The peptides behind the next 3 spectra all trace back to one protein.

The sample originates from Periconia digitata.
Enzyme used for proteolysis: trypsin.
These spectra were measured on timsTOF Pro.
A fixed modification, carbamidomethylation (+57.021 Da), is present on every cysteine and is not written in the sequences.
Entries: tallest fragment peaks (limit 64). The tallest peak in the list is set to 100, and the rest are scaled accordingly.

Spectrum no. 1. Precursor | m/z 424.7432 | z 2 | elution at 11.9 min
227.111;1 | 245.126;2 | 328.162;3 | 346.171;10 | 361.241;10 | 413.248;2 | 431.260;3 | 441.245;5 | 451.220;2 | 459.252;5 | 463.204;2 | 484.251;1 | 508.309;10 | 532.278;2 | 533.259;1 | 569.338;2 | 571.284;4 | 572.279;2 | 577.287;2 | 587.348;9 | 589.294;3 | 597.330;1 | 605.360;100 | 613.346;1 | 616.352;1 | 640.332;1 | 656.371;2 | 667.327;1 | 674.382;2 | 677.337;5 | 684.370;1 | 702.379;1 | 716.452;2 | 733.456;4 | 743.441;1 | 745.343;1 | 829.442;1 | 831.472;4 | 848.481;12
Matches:
1. DKPFTIK, probability 0.99
Ions assigned:
361.24 y3
508.31 y4
605.36 y5
733.46 y6
589.29 b5
702.38 b6
587.35 y5-H2O
571.28 b5-H2O
684.37 b6-H2O
674.38 a6
848.48 prec
245.13 PF internal
328.16 PFT-H2O internal
346.17 PFT internal

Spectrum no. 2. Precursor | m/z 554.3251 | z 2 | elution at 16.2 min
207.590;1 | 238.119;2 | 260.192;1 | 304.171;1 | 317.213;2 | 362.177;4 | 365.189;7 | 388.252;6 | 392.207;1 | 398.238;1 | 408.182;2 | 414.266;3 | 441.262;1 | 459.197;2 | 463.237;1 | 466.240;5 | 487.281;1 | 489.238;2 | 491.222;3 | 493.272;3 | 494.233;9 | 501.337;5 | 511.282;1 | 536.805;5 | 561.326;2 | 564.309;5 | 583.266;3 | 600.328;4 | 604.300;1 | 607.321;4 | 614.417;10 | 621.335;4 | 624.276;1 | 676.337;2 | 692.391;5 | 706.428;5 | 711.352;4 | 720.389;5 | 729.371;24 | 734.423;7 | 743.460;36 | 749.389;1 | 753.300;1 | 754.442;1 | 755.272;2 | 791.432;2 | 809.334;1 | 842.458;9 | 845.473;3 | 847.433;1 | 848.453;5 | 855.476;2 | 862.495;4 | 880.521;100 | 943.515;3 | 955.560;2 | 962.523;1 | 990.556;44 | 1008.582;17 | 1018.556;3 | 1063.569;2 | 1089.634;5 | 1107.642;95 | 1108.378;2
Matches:
1. VQHEILAGLK, probability 0.99
Ions assigned:
260.19 y2
317.21 y3
388.25 y4
501.34 y5
614.42 y6
743.46 y7
880.52 y8
1008.58 y9
365.19 b3
494.23 b4
607.32 b5
720.39 b6
791.43 b7
848.45 b8
862.50 y8-H2O
990.56 y9-H2O
943.52 b9-H2O
466.24 a4
1107.64 prec
493.27 HEIL internal
Probably co-isolated: YTIEGEPVAK (2+, m/z 553.79): y4 414.27, y6 600.33, y7 729.37, y8 842.46

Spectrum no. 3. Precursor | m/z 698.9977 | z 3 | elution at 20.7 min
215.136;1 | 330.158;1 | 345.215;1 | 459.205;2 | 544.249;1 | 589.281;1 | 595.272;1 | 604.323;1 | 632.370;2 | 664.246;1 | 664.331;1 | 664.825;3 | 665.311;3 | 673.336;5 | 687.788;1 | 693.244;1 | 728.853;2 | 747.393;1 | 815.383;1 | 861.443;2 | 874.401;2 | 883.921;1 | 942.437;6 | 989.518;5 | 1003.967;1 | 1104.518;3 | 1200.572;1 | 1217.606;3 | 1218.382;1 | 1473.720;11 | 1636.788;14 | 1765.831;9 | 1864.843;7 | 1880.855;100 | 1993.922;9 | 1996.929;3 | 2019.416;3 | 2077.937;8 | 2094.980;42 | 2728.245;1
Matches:
1. TLDEYQQLDQNDESLRK, probability 0.99
Ions assigned:
632.37 y5
747.39 y6
861.44 y7
1104.52 y9
1217.61 y10
673.34 y11^2+
1473.72 y12
1636.79 y13
1765.83 y14
589.28 y14^3+
1880.86 y15
1993.92 y16
215.14 b2
459.21 b4
544.25 y9-NH3^2+
1200.57 y10-NH3
664.33 y11-H2O^2+
664.83 y11-NH3^2+
728.85 y12-NH3^2+
874.40 y14-H2O^2+
2094.98 prec

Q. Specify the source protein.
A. Rho GDP-dissociation inhibitor (PDIGIT_LOCUS1896, A0A9W4U5P2).

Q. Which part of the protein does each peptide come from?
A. TLDEYQQLDQNDESLRK (54-70), DKPFTIK (122-128), VQHEILAGLK (141-150).

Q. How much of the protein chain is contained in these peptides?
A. Residue count: 34 covered of 227 total (15%).